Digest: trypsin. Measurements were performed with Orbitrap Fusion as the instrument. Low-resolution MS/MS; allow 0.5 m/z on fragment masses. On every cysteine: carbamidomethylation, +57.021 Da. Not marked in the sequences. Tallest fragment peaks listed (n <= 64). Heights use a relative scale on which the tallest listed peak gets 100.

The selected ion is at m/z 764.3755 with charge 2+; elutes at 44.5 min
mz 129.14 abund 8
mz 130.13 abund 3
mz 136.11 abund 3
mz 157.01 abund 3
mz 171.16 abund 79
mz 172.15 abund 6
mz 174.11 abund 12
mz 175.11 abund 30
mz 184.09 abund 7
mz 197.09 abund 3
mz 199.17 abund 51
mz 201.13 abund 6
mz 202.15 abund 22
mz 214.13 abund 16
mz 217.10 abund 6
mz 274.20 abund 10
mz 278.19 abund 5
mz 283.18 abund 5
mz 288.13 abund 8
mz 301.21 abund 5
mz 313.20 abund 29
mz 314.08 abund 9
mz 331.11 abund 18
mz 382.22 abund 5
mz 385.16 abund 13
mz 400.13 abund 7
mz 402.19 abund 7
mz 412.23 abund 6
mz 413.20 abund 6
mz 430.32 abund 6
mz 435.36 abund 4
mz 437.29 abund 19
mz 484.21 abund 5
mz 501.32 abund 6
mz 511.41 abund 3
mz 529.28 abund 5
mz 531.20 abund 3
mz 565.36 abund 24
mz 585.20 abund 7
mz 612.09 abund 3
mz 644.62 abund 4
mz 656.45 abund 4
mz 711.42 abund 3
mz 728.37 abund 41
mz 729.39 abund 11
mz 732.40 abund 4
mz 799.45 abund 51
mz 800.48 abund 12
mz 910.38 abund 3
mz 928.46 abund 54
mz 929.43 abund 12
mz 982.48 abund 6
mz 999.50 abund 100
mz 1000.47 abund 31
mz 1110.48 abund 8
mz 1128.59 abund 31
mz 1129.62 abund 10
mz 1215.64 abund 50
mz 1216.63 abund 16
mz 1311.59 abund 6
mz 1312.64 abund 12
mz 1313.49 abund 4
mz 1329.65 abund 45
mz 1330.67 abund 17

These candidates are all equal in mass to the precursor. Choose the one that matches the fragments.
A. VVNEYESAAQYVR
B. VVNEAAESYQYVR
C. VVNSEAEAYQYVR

Candidate C: VVNSEAEAYQYVR. The number of matched b and y ions is 8 for A, 10 for B and 15 for C.

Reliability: confident, 99%
Assigned peaks: 136.11 is imm(Y), 171.16 is a2, 175.11 is y1, 199.17 is b2, 274.20 is y2, 313.20 is b3, 382.22 is b4-H2O, 437.29 is y3, 501.32 is a5, 511.41 is b5-H2O, 529.28 is b5, 565.36 is y4, 728.37 is y5, 729.39 is b7, 799.45 is y6, 910.38 is y7-H2O, 928.46 is y7, 929.43 is y7 isotope, 982.48 is y8-NH3, 999.50 is y8, 1000.47 is y8 isotope, 1110.48 is y9-H2O, 1128.59 is y9, 1129.62 is y9 isotope, 1215.64 is y10, 1216.63 is y10 isotope, 1311.59 is y11-H2O, 1312.64 is y11-NH3, 1313.49 is y11-NH3 isotope, 1329.65 is y11, 1330.67 is y11 isotope